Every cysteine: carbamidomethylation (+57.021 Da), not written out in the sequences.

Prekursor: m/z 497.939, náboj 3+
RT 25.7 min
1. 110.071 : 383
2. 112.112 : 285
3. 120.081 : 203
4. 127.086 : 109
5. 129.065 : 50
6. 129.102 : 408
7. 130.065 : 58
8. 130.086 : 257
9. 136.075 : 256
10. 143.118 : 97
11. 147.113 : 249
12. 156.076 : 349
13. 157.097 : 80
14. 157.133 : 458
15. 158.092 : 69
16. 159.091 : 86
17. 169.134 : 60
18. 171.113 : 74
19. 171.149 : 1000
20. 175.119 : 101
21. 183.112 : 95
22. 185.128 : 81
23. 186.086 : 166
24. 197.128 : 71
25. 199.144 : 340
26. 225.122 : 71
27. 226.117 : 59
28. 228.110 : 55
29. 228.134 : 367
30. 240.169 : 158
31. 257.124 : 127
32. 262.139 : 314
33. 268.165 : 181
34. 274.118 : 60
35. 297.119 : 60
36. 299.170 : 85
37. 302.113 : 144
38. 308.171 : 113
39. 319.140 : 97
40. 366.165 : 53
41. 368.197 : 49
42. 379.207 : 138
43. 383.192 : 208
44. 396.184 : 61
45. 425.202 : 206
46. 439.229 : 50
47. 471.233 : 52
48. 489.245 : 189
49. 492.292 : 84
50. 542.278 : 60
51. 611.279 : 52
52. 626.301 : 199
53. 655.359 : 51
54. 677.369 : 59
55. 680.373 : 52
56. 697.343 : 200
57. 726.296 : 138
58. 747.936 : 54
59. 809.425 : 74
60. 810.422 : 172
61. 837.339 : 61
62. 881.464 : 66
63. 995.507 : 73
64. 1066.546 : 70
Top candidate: VVAGVANALAHK(+42.01)YH
Conf.: good
Intensity explained: 45%
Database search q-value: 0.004
Precursor neutral mass: 1490.795 Da
Identified fragments:
ion	m/z
Imm-H	110.071
Imm-Y	136.075
Imm-K(ac)	143.118
y1	156.076
a2	171.149
b2	199.144
int VAG	228.134
int ANA	257.124
int NAL	299.170
y2	319.140
int AHK(+42.01)	379.207
y3-H2O	471.233
y3	489.245
int LAHK(+42.01)	492.292
y4	626.301
y5	697.343
y6	810.422
y7	881.464
y8	995.507
y9	1066.546

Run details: Proteins were digested with trypsin. Mass spectrometer Q Exactive HF, fragmentation HCD.